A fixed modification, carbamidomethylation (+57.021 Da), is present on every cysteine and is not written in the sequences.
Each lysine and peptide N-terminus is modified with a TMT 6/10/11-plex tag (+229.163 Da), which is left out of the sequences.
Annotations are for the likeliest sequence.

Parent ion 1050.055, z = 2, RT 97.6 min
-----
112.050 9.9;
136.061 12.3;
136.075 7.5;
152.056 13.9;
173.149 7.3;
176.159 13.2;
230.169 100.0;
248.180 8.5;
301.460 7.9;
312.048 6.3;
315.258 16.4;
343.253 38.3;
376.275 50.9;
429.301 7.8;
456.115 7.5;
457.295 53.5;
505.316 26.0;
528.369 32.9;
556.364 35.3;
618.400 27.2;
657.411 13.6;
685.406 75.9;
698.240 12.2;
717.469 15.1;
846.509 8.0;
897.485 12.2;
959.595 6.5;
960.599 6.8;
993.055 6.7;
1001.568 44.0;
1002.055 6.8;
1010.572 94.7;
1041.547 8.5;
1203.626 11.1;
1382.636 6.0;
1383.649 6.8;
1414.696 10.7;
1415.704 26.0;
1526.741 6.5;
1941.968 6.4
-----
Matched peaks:
  376.275 y1
  505.316 y2
  618.400 y3
  717.469 y4
  846.509 y5
  959.595 y6
  1414.696 y9
  343.253 b1
  457.295 b2
  556.364 b3
  685.406 b4
  897.485 b6
  1382.636 b9
  315.258 a1
  429.301 a2
  528.369 a3
  657.411 a4
  1041.547 p-NH3 2+
  456.115 int PDY[+79.9663]
  698.240 int PDY[+79.9663]LE
  136.075 imm. Y
  230.169 intact tag
  960.599 y6 iso1
  1383.649 b9 iso1
Proposed sequence: LNVEPDY[+79.9663]LEVLEK (confidence 0.99)
Mods: phosphorylation on Y7 | Calculated mass: 2098.1005 Da | Explained intensity: 68% | Bonds covered: 11 of 12 | Taxon: Homo sapiens | Precursor neutral mass: 2098.095 Da

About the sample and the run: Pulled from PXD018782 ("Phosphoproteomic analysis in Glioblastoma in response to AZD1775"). The biological material was derived from Homo sapiens. The sample: strain: patient-derived xenograft line GBM12; material: glioblastoma xenograft tumour tissue; health: glioblastoma; method: TMT5plex labelling. enzyme=trypsin. Precursor fragmentation: HCD.